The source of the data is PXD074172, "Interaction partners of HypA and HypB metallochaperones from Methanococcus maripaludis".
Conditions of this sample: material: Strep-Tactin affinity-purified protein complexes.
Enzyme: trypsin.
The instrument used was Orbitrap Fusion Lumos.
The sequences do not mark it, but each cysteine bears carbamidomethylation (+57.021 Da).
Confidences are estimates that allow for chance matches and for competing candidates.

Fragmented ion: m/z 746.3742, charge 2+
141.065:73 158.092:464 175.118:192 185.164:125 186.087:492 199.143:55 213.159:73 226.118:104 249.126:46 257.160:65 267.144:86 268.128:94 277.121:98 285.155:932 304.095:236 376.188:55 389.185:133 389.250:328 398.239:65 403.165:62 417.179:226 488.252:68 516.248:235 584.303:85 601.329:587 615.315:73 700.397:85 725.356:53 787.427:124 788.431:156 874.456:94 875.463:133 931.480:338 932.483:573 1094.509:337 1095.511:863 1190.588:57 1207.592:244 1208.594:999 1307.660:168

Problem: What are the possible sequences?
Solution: NAVIM[Dioxidation]GSSVPDTLR
Match confidence: 90%

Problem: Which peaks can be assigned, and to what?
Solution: 158.09 = a2; 175.12 = y1; 185.16 = VI-CO internal; 186.09 = b2; 213.16 = VI internal; 249.13 = IM[Dioxidation]-CO internal; 257.16 = a3; 267.14 = b3-H2O; 268.13 = b3-NH3; 277.12 = IM[Dioxidation] internal; 285.16 = b3; 376.19 = VIM[Dioxidation] internal; 389.25 = y3; 398.24 = b4; 584.30 = y5-NH3; 601.33 = y5; 700.40 = y6; 787.43 = y7; 874.46 = y8; 931.48 = y9; 1094.51 = y10; 1207.59 = y11